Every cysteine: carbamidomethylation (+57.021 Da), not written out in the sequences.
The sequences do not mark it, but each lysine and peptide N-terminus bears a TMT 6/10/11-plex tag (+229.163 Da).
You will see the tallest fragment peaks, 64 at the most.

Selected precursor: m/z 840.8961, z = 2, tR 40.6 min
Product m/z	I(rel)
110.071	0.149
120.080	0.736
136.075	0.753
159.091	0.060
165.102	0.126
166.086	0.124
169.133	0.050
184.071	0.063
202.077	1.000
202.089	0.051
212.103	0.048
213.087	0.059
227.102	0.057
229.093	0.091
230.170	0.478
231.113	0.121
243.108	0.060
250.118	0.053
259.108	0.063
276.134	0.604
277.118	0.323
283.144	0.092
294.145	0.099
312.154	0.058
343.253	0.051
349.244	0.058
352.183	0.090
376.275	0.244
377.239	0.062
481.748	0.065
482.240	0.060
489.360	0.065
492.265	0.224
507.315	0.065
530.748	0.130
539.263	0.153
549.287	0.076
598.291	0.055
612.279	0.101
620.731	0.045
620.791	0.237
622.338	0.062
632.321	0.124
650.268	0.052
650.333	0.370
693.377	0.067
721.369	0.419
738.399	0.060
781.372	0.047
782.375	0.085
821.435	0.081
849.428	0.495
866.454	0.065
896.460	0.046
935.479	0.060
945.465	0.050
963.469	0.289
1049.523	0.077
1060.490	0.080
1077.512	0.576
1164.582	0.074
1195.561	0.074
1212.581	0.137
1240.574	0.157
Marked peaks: 136.075 imm(Y); 120.080 imm(F); 276.134 y(2)-H2O; 1077.512 b(8); 849.428 b(6); 230.170 whole tag; 721.369 b(5); 650.333 b(4); 277.118 y(2)-NH3; 963.469 b(7); 492.265 b(2); 1240.574 b(9); 1212.581 a(9); 166.086 y(1); 632.321 b(4)-H2O; 294.145 y(2); 229.093 int. NN; 821.435 a(6); 1060.490 b(8)-NH3; 1049.523 a(8); 549.287 b(3); 693.377 a(5); 622.338 a(4); 377.239 b(1); 243.108 int. QN; 935.479 a(7); 349.244 a(1); 945.465 b(7)-H2O
Peptide: FDGTAQNNYFQF (prob. 0.99)
Formula: C75[13C]4H106N17[15N]O23; Matched intensity: 63%; Cleavages seen: 11 of 11; Neutral mass: 1679.778 Da

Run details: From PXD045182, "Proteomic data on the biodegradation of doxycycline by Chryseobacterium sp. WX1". Sample origin: Chryseobacterium sp. P567. Conditions of this sample: strain: WX1; material: cells; time: 24 h; medium: doxycycline degradation medium. Proteins were cut into peptides with trypsin. Tandem mass spectra were obtained on Orbitrap Exploris 480 by means of HCD fragmentation.